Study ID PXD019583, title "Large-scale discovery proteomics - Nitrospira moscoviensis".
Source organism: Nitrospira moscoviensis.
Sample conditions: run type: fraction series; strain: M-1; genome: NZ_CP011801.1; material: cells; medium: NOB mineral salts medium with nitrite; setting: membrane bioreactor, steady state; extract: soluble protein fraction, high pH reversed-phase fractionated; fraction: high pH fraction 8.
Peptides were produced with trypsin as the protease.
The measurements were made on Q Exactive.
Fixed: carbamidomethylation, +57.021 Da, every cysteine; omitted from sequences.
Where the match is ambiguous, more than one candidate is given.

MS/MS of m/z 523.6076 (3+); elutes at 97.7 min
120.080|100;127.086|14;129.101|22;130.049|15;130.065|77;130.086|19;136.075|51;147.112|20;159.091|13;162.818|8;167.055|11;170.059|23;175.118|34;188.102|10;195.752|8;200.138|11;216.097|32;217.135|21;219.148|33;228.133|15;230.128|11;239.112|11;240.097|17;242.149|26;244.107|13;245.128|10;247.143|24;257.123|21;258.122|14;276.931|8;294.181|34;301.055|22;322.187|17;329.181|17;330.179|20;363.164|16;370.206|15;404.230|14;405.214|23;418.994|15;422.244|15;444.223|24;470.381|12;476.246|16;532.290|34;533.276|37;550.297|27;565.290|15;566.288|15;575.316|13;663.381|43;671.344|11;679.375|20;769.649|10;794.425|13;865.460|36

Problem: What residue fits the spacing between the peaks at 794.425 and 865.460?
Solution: It works out to 71.035, which fits alanine (A) (residue mass 71.037).

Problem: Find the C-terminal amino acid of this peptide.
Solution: Lysine, K.

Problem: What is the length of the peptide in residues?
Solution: 13 amino acid residues.

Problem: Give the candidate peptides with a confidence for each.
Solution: VFTNLEAMIQQFK, probability 99%

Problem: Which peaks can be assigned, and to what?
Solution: imm. F 120.080; y(1)-H2O 129.101; y(1)-NH3 130.086; y(1) 147.112; a(2) 219.148; b(2) 247.143; y(2) 294.181; internal TNL 329.181; b(3)-H2O 330.179; internal FTN 363.164; internal IQQ 370.206; y(3)-H2O 404.230; y(3)-NH3 405.214; y(3) 422.244; b(4)-H2O 444.223; internal FTNL 476.246; y(4)-H2O 532.290; y(4)-NH3 533.276; y(4) 550.297; b(5) 575.316; y(5) 663.381; y(6) 794.425; y(7) 865.460

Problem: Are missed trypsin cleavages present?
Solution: Missed cleavages: none.